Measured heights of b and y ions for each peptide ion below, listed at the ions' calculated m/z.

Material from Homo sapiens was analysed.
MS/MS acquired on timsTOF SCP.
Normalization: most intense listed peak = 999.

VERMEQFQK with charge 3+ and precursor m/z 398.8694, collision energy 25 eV
(275.1714 390) [y2]|(385.2194 733) [b3]|(387.1842 370) [b6++]|(422.2398 243) [y3]|(483.7449 825) [y7++]
(516.2599 120) [b4]|(548.2662 999) [y8++]|(550.2984 328) [y4]|(645.3025 332) [b5]|(679.3409 332) [y5]
(773.3610 486) [b6]|(810.3815 35) [y6]

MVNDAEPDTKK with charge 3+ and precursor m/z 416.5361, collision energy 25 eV
(294.6712 834) [y5++]|(460.1860 596) [b4]|(491.2824 999) [y4]|(588.3351 651) [y5]|(717.3777 880) [y6]
(788.4149 880) [y7]

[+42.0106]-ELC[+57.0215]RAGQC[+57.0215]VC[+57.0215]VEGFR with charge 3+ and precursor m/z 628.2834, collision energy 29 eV
(322.1874 999) [y2]|(429.2003 445) [b7++]|(508.2514 687) [y4]|(607.3198 594) [y5]|(688.2994 678) [b11++]
(781.3314 583) [b13++]

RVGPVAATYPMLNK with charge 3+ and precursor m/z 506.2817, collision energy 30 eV
(261.1557 440) [y2]|(301.6702 582) [y5++]|(313.1983 500) [b3]|(374.2398 597) [y3]|(383.2018 687) [y6++]
(410.2510 139) [b4]|(505.2803 274) [y4]|(506.7823 556) [b10++]|(509.3195 672) [b5]|(580.3566 999) [b6]
(602.3331 473) [y5]|(651.3937 278) [b7]|(752.4413 304) [b8]|(765.3964 176) [y6]|(866.4440 259) [y7]
(915.5047 120) [b9]|(937.4811 278) [y8]|(1008.5183 173) [y9]

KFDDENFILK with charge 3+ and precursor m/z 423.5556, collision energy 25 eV
(260.1969 541) [y2]|(373.2809 441) [y3]|(391.1976 614) [b3]|(506.2245 999) [b4]|(520.3494 524) [y4]
(634.3923 592) [y5]|(635.2672 268) [b5]|(749.3101 374) [b6]|(896.3785 547) [b7]

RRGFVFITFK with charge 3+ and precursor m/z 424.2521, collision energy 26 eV
(294.1812 785) [y2]|(328.1943 482) [y5++]|(382.2217 689) [b6++]|(438.7638 999) [b7++]|(508.3130 186) [y4]
(562.8218 882) [b9++]|(616.3678 489) [b5]|(763.4362 420) [b6]|(876.5203 531) [b7]

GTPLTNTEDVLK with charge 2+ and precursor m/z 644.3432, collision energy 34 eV
(260.1969 479) [y2]|(359.2653 620) [y3]|(369.2133 620) [b4]|(470.2609 999) [b5]|(474.2922 414) [y4]
(603.3348 319) [y5]|(704.3825 491) [y6]|(818.4254 715) [y7]|(919.4731 526) [y8]|(929.4211 461) [b9]
(1028.4895 497) [b10]|(1032.5571 367) [y9]|(1129.6100 727) [y10]

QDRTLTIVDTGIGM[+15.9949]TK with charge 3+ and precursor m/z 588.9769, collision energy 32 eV
(244.0928 406) [b2]|(248.1605 243) [y2]|(307.6665 418) [b5++]|(358.1903 726) [b6++]|(362.1889 510) [y7++]
(395.1959 213) [y3]|(400.1939 258) [b3]|(414.7323 566) [b7++]|(419.7024 231) [y8++]|(452.2173 341) [y4]
(464.2665 344) [b8++]|(469.2366 65) [y9++]|(501.2416 344) [b4]|(521.7800 377) [b9++]|(525.7786 356) [y10++]
(565.3014 397) [y5]|(572.3038 261) [b10++]|(600.8146 33) [b11++]|(614.3256 427) [b5]|(622.3229 667) [y6]
(715.3734 382) [b6]|(723.3705 999) [y7]|(828.4574 862) [b7]|(838.3975 513) [y8]|(927.5258 160) [b8]
(937.4659 424) [y9]|(1042.5527 362) [b9]|(1050.5499 210) [y10]|(1143.6005 208) [b10]|(1200.6219 261) [b11]
(1618.8105 27) [b15]

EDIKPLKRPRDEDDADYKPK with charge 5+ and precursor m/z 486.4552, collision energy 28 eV
(244.1656 608) [y2]|(268.1656 717) [y4++]|(361.1976 999) [y6++]|(372.2605 864) [y3]|(535.3239 775) [y4]
(650.3508 608) [y5]|(836.4149 525) [y7]|(854.4366 634) [b14++]

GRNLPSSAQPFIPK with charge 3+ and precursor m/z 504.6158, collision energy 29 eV
(269.6584 999) [b5++]|(441.2568 211) [b4]|(538.3096 314) [b5]|(601.3708 394) [y5]|(625.3416 51) [b6]
(712.3737 457) [b7]|(783.4108 388) [b8]|(1071.5834 382) [y10]

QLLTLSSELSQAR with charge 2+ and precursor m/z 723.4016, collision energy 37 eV
(242.1499 859) [b2]|(355.2340 319) [b3]|(374.2146 264) [y3]|(456.2816 634) [b4]|(461.2467 956) [y4]
(569.3657 494) [b5]|(574.3307 233) [y5]|(656.3978 198) [b6]|(703.3734 766) [y6]|(743.4298 245) [b7]
(790.4053 544) [y7]|(872.4724 136) [b8]|(877.4374 999) [y8]|(990.5214 330) [y9]|(1091.5691 225) [y10]
(1204.6532 155) [y11]|(1317.7373 183) [y12]